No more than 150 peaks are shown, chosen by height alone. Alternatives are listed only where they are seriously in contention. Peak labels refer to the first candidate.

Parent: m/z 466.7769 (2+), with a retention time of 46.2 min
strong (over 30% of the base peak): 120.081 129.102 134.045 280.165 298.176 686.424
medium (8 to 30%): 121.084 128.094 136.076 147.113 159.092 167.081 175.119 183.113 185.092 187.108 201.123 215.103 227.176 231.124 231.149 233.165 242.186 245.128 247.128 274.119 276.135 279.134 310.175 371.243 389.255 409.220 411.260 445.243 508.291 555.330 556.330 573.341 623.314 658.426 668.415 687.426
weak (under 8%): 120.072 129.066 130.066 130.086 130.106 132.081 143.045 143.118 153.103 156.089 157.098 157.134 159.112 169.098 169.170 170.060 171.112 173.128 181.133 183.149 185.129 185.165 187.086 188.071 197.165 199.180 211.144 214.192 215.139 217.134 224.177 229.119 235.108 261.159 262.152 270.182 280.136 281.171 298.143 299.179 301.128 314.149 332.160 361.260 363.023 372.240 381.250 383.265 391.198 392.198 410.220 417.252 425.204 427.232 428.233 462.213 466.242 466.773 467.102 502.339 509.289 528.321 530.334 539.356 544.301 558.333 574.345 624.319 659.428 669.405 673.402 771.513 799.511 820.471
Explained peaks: y1+ (134.045), y2+ (247.128), y5+ (544.301), b2+ (242.186), b3+ (389.255), b5+ (573.341), b6+ (686.424), b7+ (799.511), y2-H2O+ (229.119), b2-H2O+ (224.177), b3-H2O+ (371.243), b5-H2O+ (555.330), b6-H2O+ (668.415), b6-NH3+ (669.405), a2+ (214.192), a3+ (361.260), a6+ (658.426), a7+ (771.513), precursor++ (466.773), int(PSL-H2O) (280.165), int(PSL) (298.176), int(FPS-H2O) (314.149), int(FPS) (332.160), int(PSLL) (411.260), int(LFPS) (445.243), imm. F (120.081), imm. F isotope (121.084), int(PSL-H2O) isotope (281.171), int(PSL) isotope (299.179), b5-H2O+ isotope (556.330), b5+ isotope (574.345), a6+ isotope (659.428), b6+ isotope (687.426)
Assignment: KLFPSLLD - high
Modified residues: none; Chemical formula: C45H73N9O12; Mass error: +1.5 ppm; Explained intensity: 48%; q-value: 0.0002; Protein: Glycine N-acyltransferase (Glyat, Q91XE0); Residues: 142-149

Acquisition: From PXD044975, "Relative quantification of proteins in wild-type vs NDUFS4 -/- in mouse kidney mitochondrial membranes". Sample source (organism): Mus musculus. The study examines how loss of complex I subunit NDUFS4, in a mouse model of Leigh syndrome, affects complex I structure, assembly and function. This dataset gives label-free relative quantification of proteins in kidney mitochondrial membranes from wild-type and ndufs4 knockout littermates, with repeated injections of one sample per genotype. Sample details: material: kidney mitochondrial membranes; genotype: wild type; health: healthy; time: age 4-5 weeks. Digestion: trypsin. Spectra were acquired by HCD fragmentation; the instrument was Q Exactive HF.